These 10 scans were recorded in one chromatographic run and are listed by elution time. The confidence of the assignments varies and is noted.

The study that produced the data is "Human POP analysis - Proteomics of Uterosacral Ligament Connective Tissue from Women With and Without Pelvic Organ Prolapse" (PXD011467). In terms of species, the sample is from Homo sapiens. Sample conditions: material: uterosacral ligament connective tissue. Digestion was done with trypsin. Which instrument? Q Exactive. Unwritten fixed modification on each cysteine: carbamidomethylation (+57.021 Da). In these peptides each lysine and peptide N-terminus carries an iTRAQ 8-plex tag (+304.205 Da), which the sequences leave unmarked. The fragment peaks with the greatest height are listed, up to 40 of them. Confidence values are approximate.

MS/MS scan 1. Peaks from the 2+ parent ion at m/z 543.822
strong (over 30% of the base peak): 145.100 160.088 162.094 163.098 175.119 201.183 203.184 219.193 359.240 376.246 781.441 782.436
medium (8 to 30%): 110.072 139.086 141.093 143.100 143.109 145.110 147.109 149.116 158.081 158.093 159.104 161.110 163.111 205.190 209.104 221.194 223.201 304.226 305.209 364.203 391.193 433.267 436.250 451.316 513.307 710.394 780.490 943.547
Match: AHVDALR isolated at M+1 (good, 85%)
Mods: only the fixed ones | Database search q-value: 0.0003 | Residues the ladder does not order: V3-D4, A5-L6
What each peak is:
110.072  immonium H
158.093  y1-NH3
175.119  y1
305.209  tag ion
359.240  y3
364.203  b4++
376.246  b1
513.307  b2
710.394  y6

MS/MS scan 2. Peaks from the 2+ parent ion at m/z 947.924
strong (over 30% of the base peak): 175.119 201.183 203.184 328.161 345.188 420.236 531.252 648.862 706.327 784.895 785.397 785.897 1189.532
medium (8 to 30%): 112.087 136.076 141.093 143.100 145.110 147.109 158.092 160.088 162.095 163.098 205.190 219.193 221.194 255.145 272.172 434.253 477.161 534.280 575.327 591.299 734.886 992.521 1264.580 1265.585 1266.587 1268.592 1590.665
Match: DNGN(+0.98)GTYSCSYVPR (fair, 80%)
What each peak is:
112.087  immonium R-NH3
136.076  immonium Y
158.092  y1-NH3
175.119  y1
255.145  y2-NH3
272.172  y2
420.236  b1
534.280  b2
591.299  b3
706.327  b4
1189.532  y10

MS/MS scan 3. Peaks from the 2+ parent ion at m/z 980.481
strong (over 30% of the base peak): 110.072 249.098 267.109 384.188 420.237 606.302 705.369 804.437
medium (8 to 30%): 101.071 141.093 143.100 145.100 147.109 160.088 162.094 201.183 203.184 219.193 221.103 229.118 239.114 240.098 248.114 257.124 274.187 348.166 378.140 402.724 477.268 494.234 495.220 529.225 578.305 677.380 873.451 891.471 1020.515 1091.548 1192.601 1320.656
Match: DGEVVSEATQQQHEV (firm, 99%)
Mods: only the fixed ones | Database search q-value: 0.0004 | Residues the ladder does not order: G2-E3, H13-V15
What each peak is:
101.071  immonium Q
110.072  immonium H
229.118  y2-H2O
239.114  int. HE-CO
249.098  int. HE-H2O
257.124  int. QQ
267.109  int. HE
384.188  y3
420.237  b1
494.234  y4-H2O
495.220  y4-NH3
578.305  a3
606.302  b3
677.380  a4
705.369  b4
804.437  b5
873.451  b6-H2O
891.471  b6
1020.515  b7
1091.548  b8
1192.601  b9
1320.656  b10

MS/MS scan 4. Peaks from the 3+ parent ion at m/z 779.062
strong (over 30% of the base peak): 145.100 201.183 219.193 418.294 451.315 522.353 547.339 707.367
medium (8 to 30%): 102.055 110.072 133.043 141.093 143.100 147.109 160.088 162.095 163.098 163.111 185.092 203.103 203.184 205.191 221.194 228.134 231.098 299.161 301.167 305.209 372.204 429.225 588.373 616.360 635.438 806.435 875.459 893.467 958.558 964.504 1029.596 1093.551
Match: IECVSAETTEDCIAK isolated at M+1 (firm, 99%)
Mods: only the fixed ones | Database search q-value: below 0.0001 | Residues the ladder does not order: T8-C12
What each peak is:
102.055  immonium E
133.043  immonium C(cam)
185.092  int. TT-H2O
203.103  int. TT
231.098  int. ET
305.209  tag ion
418.294  b1
451.315  y1
522.353  y2
547.339  b2
635.438  y3
707.367  b3
806.435  b4
875.459  b5-H2O
893.467  b5
964.504  b6
1093.551  b7

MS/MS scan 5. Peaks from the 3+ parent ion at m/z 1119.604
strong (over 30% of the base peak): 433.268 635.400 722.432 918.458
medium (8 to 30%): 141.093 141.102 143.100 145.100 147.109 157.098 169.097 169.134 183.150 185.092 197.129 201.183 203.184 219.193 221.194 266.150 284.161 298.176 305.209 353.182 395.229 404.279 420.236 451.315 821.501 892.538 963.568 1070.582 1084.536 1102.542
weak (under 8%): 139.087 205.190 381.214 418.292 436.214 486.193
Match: QPSWDPSPVSSTVPAPSPLSAAAVSPSK isolated at M+1 (good, 90%)
Mods: only the fixed ones | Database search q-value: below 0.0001 | Residues the ladder does not order: P2-D5, P6-S7, P8-A21, P26-S27
What each peak is:
141.102  int. PA-CO
157.098  int. PS-CO
169.097  int. PA
169.134  int. PV-CO
185.092  int. PS
197.129  int. PV
266.150  int. PAP
284.161  int. SPV
298.176  int. TVP
305.209  tag ion
353.182  int. PAPS
381.214  int. PSPV
395.229  int. PSPL
433.268  b1
451.315  y1
486.193  int. PSWD
635.400  y3
722.432  y4
821.501  y5
892.538  y6
918.458  b5
963.568  y7
1070.582  y20-NH3++
1084.536  b7-H2O
1102.542  b7

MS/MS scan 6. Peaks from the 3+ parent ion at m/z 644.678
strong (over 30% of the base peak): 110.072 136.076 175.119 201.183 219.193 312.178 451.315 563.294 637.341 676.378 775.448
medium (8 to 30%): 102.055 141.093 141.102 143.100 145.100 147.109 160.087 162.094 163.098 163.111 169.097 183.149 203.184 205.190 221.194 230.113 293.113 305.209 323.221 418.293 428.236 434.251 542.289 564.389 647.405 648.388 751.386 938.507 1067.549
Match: EELVYELNPLDHR isolated at M+1 (firm, 99%)
Mods: only the fixed ones | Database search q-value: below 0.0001 | Residues the ladder does not order: P9-D11
What each peak is:
102.055  immonium E
110.072  immonium H
136.076  immonium Y
175.119  y1
293.113  int. YE
305.209  tag ion
312.178  y2
434.251  b1
563.294  b2
637.341  y5
648.388  a3
676.378  b3
751.386  y6
775.448  b4
938.507  b5
1067.549  b6

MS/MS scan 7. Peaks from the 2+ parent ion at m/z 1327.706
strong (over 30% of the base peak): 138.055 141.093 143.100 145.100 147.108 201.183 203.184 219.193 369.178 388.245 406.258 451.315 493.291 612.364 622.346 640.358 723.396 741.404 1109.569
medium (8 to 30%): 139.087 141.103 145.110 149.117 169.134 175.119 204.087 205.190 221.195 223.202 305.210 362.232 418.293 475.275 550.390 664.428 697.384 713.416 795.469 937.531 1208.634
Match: TSFTPVGDVFELN(+0.98)FMNVK (tentative, 50%); alternatively TSFTPVGDVFELNFMNVK isolated at M+1 (speculative, 35%)
Deamidation and a 13C precursor both add about 1 Da.
What each peak is (best match):
305.210  tag ion
369.178  int. PVGD
406.258  b1
451.315  y1
475.275  b2-H2O
493.291  b2
550.390  y2
612.364  a3
622.346  b3-H2O
640.358  b3
664.428  y3
723.396  b4-H2O
741.404  b4
795.469  y4
937.531  b6
1109.569  b8
1208.634  b9

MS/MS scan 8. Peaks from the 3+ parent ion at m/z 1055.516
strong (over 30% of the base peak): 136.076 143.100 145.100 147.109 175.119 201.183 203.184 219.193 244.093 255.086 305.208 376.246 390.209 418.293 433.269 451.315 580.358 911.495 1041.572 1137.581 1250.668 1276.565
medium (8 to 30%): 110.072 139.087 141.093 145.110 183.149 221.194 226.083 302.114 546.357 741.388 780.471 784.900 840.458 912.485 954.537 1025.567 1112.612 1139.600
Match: QLGENFSGIYCSLLPLGCWSADSQR isolated at M+2 (good, 90%)
Mods: only the fixed ones | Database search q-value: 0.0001 | Residues the ladder does not order: G3-G8, Y10-L14, P15-D22, S23-Q24
What each peak is:
136.076  immonium Y
175.119  y1
390.209  y3
433.269  b1
546.357  b2
1137.581  b8
1250.668  b9
1276.565  y11

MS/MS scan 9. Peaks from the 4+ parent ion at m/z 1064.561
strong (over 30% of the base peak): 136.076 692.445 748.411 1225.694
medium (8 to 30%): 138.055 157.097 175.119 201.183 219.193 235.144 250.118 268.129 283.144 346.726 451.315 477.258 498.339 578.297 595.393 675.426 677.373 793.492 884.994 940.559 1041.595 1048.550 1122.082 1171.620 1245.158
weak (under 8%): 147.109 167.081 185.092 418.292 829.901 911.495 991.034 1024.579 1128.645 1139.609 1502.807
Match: GDTVAPGAEGLLNLRPDDFVFYVGGYPSTFTPPPLLR isolated at M+2 (firm, 99%)
Mods: only the fixed ones | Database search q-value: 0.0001 | Residues the ladder does not order: G1-D2, T3-V4, P6-R15, P16-D17, Y22-V23, G24-Y26, P34-L36
What each peak is:
136.076  immonium Y
157.097  int. VG
167.081  int. PS-H2O
175.119  y1
185.092  int. PS
346.726  y6++
477.258  b2
498.339  y4
595.393  y5
675.426  y6-NH3
677.373  b4
692.445  y6
748.411  b5
793.492  y7
884.994  b15++
940.559  y8
991.034  b17++
1024.579  y9-NH3
1041.595  y9
1048.550  b18++
1122.082  b19++
1128.645  y10
1171.620  b20++
1225.694  y11
1245.158  b21++
1502.807  y14

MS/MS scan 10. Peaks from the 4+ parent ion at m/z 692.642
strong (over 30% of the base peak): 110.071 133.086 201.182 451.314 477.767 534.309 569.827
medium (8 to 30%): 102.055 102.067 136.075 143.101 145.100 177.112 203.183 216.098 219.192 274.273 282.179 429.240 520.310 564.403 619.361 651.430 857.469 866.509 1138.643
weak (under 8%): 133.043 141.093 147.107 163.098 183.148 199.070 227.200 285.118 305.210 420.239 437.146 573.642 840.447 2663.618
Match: HSITNPLAVLCEFISQSIK isolated at M+2 (firm, 99%)
Mods: only the fixed ones | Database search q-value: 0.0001 | Residues the ladder does not order: H1-N5, L10-Q16
What each peak is:
102.055  immonium E
110.071  immonium H
133.043  immonium C(cam)
216.098  int. TN
282.179  int. PLA
305.210  tag ion
420.239  b5-H2O++
429.240  b5++
437.146  int. CEF
451.314  y1
477.767  b6++
534.309  b7++
564.403  y2
569.827  b8++
619.361  b9++
651.430  y3
840.447  b5-NH3
857.469  b5
1138.643  b8